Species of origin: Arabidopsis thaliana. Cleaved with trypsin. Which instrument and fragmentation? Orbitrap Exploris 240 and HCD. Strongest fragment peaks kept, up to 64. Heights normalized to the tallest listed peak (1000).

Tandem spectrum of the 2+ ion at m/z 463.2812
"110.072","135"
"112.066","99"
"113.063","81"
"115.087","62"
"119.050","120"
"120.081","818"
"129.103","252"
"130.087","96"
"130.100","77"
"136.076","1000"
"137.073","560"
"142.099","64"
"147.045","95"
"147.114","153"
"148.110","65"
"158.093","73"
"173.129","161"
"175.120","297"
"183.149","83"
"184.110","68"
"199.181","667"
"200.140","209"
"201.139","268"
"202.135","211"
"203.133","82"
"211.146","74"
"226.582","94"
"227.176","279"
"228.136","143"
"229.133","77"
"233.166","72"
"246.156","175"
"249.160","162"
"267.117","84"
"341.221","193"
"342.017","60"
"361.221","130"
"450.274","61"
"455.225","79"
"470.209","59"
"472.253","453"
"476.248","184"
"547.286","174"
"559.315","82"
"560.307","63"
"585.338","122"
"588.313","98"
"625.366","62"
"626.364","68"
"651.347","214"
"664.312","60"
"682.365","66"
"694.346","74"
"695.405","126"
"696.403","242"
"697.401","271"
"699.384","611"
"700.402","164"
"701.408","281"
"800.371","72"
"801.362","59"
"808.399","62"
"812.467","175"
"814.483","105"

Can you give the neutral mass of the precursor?
924.548 Da, from (m/z − 1.00728) × 2.

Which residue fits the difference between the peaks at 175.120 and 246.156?
Measured gap 71.036 versus residue mass 71.037: a match to alanine (A).

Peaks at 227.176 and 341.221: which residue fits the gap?
Delta = 114.045; match: asparagine (N) (residue mass 114.043).

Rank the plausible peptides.
* ILNIPEAR - 0.99

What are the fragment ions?
  199.18 a2
  699.38 y6
  472.25 y4
  175.12 y1
  227.18 b2
  341.22 b3
  246.16 y2
  812.47 y7
  585.34 y5
  455.23 y4-NH3
  229.13 y2-NH3
  158.09 y1-NH3

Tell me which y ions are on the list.
y1, y2, y4, y5, y6 and y7.

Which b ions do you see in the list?
b2 and b3.